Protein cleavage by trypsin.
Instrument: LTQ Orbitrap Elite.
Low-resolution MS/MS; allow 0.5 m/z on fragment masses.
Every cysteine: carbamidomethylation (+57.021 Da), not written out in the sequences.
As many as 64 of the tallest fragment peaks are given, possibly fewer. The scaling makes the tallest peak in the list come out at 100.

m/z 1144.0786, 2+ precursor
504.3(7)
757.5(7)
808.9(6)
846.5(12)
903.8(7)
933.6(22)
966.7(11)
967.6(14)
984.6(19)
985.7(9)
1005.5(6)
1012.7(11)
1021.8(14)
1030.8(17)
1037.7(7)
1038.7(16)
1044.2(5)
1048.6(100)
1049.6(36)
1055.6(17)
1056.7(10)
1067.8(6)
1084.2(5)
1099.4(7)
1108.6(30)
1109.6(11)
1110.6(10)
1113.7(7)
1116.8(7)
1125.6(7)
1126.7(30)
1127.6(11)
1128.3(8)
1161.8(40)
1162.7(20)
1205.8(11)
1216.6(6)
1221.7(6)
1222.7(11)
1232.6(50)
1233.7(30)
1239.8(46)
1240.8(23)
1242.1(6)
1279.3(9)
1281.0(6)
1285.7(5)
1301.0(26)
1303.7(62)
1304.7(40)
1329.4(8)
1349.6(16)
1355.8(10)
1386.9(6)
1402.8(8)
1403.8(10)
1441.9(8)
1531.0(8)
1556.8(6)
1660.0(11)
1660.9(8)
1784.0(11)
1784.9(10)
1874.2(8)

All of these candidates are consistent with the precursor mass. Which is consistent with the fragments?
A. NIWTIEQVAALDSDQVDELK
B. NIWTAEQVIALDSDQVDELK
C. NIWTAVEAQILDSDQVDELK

Pick A, NIWTIEQVAALDSDQVDELK. Matched b and y ions: 20 for A, 14 for B and 13 for C.

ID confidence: high
Assigned peaks:
y9	1048.6
y12	1303.7
y11	1232.6
b11	1239.8
y10	1161.8
y12 isotope	1304.7
y9 isotope	1049.6
b10	1126.7
b10-18	1108.6
y11 isotope	1233.7
b11 isotope	1240.8
y8	933.6
y10 isotope	1162.7
b8	984.6
y18^2	1030.8
b9	1055.6
b9-17	1038.7
y18-18^2	1021.8
b8-17	967.6
y7	846.5
b11-17	1222.7
b8-18	966.7
b10 isotope	1127.6
y15	1660.0
b16	1784.0
b16 isotope	1784.9
b9 isotope	1056.7
b8 isotope	985.7
y15 isotope	1660.9
y13	1402.8
b13	1441.9
y17	1874.2
y14	1531.0
b9-18	1037.7
b6	757.5
y4	504.3
b11-18	1221.7
b14	1556.8
y12-18	1285.7